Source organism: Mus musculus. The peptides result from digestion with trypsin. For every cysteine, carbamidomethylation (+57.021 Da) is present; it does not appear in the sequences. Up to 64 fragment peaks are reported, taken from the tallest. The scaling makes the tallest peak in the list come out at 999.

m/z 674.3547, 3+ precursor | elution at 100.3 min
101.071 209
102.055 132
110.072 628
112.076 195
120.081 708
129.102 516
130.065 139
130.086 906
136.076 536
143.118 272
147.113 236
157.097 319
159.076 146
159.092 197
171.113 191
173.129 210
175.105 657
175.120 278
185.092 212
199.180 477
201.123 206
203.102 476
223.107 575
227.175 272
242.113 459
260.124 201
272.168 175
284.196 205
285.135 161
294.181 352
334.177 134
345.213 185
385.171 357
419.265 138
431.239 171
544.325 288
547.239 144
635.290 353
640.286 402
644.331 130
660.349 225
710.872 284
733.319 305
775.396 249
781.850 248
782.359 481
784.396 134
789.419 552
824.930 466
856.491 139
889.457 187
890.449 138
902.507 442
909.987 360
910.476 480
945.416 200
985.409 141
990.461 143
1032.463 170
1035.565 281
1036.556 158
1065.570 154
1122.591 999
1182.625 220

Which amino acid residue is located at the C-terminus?
K = lysine.

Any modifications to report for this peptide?
No, nothing to report.

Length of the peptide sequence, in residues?
17 residues in total.

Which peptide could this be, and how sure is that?
TTGIVETHFTFKDLHFK
Match probability: 99%
Lower-ranked matches: none

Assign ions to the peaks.
y1 at 147.113, y2 at 294.181, y3 at 431.239, y4 at 544.325, y8 at 1035.565, y9 at 1182.625, y10(2+) at 660.349, y11(2+) at 710.872, y12(2+) at 775.396, y13(2+) at 824.930, y15(2+) at 909.987, b2 at 203.102, b3 at 260.124, y1-H2O at 129.102, y1-NH3 at 130.086, b2-H2O at 185.092, b3-H2O at 242.113, a2 at 175.105, E immonium at 102.055, H immonium at 110.072, F immonium at 120.081
Likely also present: ILGYLNSNVLSR/2 at m/z 674.88, with y1 at 175.120, b2 at 227.175, b3 at 284.196, y7 at 789.419, y8 at 902.507, y9 at 1065.570, y10 at 1122.591